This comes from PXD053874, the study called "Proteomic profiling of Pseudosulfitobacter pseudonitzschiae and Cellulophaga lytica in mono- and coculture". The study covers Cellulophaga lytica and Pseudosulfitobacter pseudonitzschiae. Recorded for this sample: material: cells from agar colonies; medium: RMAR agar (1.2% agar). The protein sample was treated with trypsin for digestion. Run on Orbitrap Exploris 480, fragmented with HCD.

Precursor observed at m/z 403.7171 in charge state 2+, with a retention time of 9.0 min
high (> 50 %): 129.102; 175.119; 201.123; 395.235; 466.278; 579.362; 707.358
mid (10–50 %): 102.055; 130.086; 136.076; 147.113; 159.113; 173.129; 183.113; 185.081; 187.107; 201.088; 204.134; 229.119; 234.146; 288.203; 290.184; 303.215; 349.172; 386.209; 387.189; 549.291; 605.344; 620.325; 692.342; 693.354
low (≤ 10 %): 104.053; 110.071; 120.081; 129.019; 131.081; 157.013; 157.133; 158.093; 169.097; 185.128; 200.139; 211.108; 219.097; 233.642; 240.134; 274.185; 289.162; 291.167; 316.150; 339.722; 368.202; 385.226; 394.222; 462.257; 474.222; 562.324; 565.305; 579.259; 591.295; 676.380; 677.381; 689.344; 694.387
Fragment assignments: 147.113 [y1] | 234.146 [y2] | 349.172 [y3] | 462.257 [y4] | 549.291 [y5] | 620.325 [y6] | 707.358 [y7] | 187.107 [b2] | 129.102 [y1-H2O] | 130.086 [y1-NH3] | 689.344 [y7-H2O] | 169.097 [b2-H2O] | 240.134 [b3-H2O] | 159.113 [a2] | 316.150 [internal SID] | 387.189 [internal ASID]
Shortlist:
1. VSASIDSK | 99%
Mods: none
Formula: C33H59N9O14
Monoisotopic mass: 805.4181 Da
Precursor error: +1.9 ppm
Share of listed intensity explained: 30%
Backbone bonds with an ion: 7 of 7
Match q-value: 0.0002
Protein match: TPR domain protein (Celly_0800, F0RCF5)
Protein positions: 234-241
Taxon: Cellulophaga lytica